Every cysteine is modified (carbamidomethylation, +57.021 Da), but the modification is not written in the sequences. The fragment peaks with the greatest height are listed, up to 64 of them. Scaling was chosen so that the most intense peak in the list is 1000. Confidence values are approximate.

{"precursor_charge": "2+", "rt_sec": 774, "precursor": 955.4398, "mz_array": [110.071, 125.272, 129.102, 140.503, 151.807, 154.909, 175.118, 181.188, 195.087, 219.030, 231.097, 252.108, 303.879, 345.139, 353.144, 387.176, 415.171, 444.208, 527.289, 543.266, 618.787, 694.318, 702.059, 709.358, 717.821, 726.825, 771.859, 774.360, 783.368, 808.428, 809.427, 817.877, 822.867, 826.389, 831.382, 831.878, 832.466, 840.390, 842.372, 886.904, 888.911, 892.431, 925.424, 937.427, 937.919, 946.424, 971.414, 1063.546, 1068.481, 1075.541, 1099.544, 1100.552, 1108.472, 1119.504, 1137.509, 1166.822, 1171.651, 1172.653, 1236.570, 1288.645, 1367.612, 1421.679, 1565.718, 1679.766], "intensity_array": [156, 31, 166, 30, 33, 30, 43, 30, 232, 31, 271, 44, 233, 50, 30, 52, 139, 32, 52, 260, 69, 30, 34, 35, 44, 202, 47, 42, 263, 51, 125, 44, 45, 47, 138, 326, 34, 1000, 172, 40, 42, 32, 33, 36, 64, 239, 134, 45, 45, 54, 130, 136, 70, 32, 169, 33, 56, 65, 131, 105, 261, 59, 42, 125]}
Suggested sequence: HGGYKPSDEHKTDLNPD
Confidence: firm
Formula: C81H120N24O30
Error: +2.5 ppm
Explained intensity: 67%
Bond coverage: 13 of 16
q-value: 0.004
Taxon: Homo sapiens
Order not fixed by the main ion series: P6-D8, T12-D13
What each peak is:
231.10 y(2)
345.14 y(3)
1068.48 y(9)
1367.61 y(12)
886.90 y(16)²⁺
195.09 b(2)
252.11 b(3)
415.17 b(4)
543.27 b(5)
842.37 b(8)
971.41 b(9)
1108.47 b(10)
1236.57 b(11)
618.79 b(11)²⁺
726.83 b(13)²⁺
1565.72 b(14)
783.37 b(14)²⁺
1679.77 b(15)
840.39 b(15)²⁺
888.91 b(16)²⁺
717.82 b(13)-H2O²⁺
774.36 b(14)-H2O²⁺
831.38 b(15)-H2O²⁺
831.88 b(15)-NH3²⁺
387.18 a(4)
946.42 parent-H2O²⁺
444.21 int(TDLN)
110.07 Imm-H

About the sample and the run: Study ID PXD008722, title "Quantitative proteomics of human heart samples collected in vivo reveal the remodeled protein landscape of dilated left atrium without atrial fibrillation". Taxon: Homo sapiens. The proteins had been digested by trypsin. Which instrument and fragmentation? Q Exactive and HCD.